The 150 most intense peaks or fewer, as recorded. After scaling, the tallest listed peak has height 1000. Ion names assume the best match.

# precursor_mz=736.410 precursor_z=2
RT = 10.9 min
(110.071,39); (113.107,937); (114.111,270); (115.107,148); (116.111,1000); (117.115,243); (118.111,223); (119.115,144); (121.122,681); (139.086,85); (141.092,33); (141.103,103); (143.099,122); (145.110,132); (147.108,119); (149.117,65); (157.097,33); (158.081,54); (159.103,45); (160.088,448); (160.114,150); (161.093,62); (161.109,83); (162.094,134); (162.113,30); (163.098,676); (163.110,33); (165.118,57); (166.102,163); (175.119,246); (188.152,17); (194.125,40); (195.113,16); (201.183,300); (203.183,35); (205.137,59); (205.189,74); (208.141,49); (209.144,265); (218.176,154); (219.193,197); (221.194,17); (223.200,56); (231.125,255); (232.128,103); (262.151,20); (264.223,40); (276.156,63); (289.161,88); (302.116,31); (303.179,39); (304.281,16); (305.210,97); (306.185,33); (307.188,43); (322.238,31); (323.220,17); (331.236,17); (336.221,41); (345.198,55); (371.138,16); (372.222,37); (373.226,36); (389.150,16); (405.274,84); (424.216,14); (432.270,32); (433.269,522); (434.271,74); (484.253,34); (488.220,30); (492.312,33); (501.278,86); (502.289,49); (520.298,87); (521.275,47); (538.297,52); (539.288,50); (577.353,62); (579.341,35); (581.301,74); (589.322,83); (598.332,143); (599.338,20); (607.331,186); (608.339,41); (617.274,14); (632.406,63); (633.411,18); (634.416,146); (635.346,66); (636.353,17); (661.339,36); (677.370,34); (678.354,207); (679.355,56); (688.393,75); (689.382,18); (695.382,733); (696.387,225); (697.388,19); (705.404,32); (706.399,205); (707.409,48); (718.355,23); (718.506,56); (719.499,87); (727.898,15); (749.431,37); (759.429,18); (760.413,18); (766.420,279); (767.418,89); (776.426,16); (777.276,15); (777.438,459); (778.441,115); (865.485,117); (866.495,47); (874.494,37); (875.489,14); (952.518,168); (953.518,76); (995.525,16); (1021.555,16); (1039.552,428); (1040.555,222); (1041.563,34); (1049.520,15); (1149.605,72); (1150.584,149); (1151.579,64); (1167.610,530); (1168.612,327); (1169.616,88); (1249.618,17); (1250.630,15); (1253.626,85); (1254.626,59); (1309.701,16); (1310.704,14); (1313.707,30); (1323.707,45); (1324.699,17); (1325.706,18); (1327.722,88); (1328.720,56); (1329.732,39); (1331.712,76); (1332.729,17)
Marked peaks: 175.119 -> y1; 303.179 -> y2; 501.278 -> y4; 598.332 -> y5; 695.382 -> y6; 766.420 -> y7; 865.485 -> y8; 952.518 -> y9; 1039.552 -> y10; 433.269 -> b1; 520.298 -> b2; 607.331 -> b3; 706.399 -> b4; 777.438 -> b5; 874.494 -> b6; 484.253 -> y4-NH3; 581.301 -> y5-NH3; 677.370 -> y6-H2O; 678.354 -> y6-NH3; 1021.555 -> y10-H2O; 502.289 -> b2-H2O; 589.322 -> b3-H2O; 688.393 -> b4-H2O; 689.382 -> b4-NH3; 759.429 -> b5-H2O; 760.413 -> b5-NH3; 405.274 -> a1; 492.312 -> a2; 579.341 -> a3; 727.898 -> precursor-NH3++; 195.113 -> int PP; 424.216 -> int PPTQ; 305.210 -> intact tag; 113.107 -> tag reporter; 114.111 -> tag reporter; 115.107 -> tag reporter; 116.111 -> tag reporter; 117.115 -> tag reporter; 118.111 -> tag reporter; 119.115 -> tag reporter; 121.122 -> tag reporter; 434.271 -> b1 M+1; 599.338 -> y5 M+1; 608.339 -> b3 M+1; 679.355 -> y6-NH3 M+1; 696.387 -> y6 M+1; 697.388 -> y6 M+2; 767.418 -> y7 M+1; 778.441 -> b5 M+1; 866.495 -> y8 M+1; 875.489 -> b6 M+1; 953.518 -> y9 M+1; 1040.555 -> y10 M+1; 1041.563 -> y10 M+2
Interpretation: (+304.21)-QSSVAPPPTQR
Estimated probability: 0.99
Alternatives: none
Modifications: an iTRAQ 8-plex tag on the N-terminus
Formula: C56[13C]7H106N19[15N]O20
Intensity explained: 55%
Bond coverage: 9 of 10
Neutral mass: 1470.805 Da

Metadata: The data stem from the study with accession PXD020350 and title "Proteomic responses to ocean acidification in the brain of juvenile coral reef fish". The sample was sourced from Acanthochromis polyacanthus. Experimental condition: material: whole brain; time: juvenile, 5 weeks old; extract: protein, tryptic peptides, SCX fractionated; mixed channels: control and elevated CO2 (short-term, long-term, inter-generational) for sensitive and tolerant parental phenotypes. Proteins were proteolysed with trypsin. MS used: Q Exactive HF.